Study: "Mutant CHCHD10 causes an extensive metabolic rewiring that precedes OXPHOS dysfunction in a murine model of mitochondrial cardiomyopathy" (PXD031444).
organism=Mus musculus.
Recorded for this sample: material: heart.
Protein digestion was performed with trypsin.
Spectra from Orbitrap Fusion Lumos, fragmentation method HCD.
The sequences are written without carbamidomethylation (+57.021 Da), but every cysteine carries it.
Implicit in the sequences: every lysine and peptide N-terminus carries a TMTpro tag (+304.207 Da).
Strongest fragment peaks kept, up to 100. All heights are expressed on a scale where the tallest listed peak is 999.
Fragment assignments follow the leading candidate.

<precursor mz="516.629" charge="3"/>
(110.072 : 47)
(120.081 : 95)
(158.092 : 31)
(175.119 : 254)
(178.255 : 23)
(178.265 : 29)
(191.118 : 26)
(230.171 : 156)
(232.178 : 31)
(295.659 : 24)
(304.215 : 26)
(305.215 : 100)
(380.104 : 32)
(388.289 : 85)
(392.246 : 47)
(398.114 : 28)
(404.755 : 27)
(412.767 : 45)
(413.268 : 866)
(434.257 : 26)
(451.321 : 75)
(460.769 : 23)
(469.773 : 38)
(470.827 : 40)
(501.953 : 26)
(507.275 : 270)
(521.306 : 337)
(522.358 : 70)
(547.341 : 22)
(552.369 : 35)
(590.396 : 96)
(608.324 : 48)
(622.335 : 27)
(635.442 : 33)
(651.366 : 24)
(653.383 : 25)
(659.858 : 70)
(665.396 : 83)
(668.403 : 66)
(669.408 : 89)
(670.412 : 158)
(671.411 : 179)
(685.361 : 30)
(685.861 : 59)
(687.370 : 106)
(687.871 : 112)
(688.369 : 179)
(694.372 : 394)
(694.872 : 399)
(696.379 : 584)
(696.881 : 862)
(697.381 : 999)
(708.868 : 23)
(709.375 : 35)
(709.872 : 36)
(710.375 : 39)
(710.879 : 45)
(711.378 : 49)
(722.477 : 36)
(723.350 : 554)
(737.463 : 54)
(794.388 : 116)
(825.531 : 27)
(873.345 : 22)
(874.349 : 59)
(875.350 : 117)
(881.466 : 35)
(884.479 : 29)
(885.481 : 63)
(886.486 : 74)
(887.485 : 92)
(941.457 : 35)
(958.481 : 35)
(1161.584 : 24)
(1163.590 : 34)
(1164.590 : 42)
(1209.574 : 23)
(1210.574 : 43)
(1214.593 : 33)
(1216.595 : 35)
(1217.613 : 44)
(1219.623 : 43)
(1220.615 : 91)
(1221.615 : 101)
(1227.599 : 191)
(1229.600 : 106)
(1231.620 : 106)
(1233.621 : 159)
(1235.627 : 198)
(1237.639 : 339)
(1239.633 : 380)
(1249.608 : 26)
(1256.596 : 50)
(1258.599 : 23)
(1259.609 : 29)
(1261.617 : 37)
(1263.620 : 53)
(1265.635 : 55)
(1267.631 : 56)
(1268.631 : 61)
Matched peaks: {"120.081": "immonium F", "158.092": "y1-NH3", "175.119": "y1", "304.215": "y2++", "305.215": "cleaved tag", "392.246": "b1", "404.755": "y4-NH3++", "413.268": "y4++", "507.275": "b2", "521.306": "y6++", "590.396": "y2-NH3", "608.324": "b3", "723.350": "b4", "737.463": "y3-NH3", "794.388": "b5", "825.531": "y4", "941.457": "b6"}
Top candidate: SDTDAFKR
Conf.: 99%
Mods: only the fixed ones
Molecular formula: C55[13C]14H112N14[15N]4O21
Calculated mass: 1546.8601 Da
Intensity explained: 26%
Bond coverage: 7 of 7
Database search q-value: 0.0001
From protein: Carnitine O-palmitoyltransferase 2, mitochondrial (Cpt2, P52825)
Residues: 183-190
Order taken from the database: none